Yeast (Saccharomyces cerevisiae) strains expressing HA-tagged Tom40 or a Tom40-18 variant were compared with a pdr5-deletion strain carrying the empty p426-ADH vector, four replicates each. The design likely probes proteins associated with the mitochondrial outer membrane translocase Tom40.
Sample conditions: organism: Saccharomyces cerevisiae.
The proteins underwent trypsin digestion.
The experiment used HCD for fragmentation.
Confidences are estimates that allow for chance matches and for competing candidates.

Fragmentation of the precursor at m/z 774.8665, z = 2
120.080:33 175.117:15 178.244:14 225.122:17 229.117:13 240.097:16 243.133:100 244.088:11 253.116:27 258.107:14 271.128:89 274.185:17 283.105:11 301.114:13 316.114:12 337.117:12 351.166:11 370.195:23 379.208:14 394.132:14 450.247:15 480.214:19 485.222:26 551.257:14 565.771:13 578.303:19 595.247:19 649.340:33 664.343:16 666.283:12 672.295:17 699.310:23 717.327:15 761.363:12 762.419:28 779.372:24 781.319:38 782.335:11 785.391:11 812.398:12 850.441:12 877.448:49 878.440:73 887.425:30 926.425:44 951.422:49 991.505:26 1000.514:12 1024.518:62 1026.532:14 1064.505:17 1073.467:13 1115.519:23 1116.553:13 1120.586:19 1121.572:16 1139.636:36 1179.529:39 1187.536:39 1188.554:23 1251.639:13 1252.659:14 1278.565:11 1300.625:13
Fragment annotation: a2 at 243.133, b2 at 271.128, y8 at 951.422, y10 at 1179.529, y6 at 781.319, y8-CH4SO at 887.425, b2-H2O at 253.116, b4 at 485.222, b3 at 370.195, y4 at 480.214, y9 at 1064.505, y3 at 351.166
Interpretation: [Acetyl]-DLVDLGIWDEGM[Oxidation]K (fair)
Neutral mass: 1547.718 Da